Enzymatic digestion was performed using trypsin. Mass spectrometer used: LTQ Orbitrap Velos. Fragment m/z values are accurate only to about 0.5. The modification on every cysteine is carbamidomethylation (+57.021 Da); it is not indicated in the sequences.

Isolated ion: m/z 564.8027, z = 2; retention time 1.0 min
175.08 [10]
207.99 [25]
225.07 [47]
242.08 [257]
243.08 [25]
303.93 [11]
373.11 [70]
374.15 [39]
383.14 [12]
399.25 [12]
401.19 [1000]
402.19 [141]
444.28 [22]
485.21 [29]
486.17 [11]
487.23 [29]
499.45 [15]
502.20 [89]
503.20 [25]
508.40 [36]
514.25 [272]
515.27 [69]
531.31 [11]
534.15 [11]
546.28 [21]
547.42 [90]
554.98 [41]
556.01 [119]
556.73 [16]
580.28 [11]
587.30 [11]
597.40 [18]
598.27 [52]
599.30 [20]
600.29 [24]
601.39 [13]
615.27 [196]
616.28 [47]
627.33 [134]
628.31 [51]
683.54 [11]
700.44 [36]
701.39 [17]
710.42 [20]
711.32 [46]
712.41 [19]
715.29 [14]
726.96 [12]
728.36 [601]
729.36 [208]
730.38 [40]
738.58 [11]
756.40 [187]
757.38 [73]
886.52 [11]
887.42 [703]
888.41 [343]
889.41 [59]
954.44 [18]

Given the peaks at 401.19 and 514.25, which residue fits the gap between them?
The peaks are 113.06 apart, matching leucine or isoleucine (L/I) with residue mass 113.08.

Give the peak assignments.
175.08 is y1, 401.19 is y3, 514.25 is y4, 627.33 is y5, 756.40 is y6, 887.42 is y7, 444.28 is y7++, 508.40 is y8++, 242.08 is b2, 373.11 is b3, 502.20 is b4, 615.27 is b5, 728.36 is b6, 954.44 is b8, 225.07 is b2-NH3, 485.21 is b4-NH3, 598.27 is b5-NH3, 711.32 is b6-NH3, 700.44 is a6, 556.01 is parent-H2O++, 402.19 is y3 iso1, 486.17 is b4-NH3 iso1, 503.20 is b4 iso1, 515.27 is y4 iso1, 599.30 is b5-NH3 iso1, 616.28 is b5 iso1, 628.31 is y5 iso1, 712.41 is b6-NH3 iso1, 729.36 is b6 iso1, 757.38 is y6 iso1, 888.41 is y7 iso1

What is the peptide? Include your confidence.
LQMELIPER
Assignment confidence: 0.99
Close rivals: none in contention

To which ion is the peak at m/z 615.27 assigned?
Ion: b5. m/z: 615.27. Corresponds to the first 5 residues (LQMEL), charge 1+.

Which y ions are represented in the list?
y1, y3, y4, y5, y6, y7 and y8.

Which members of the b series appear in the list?
b2, b3, b4, b5, b6 and b8.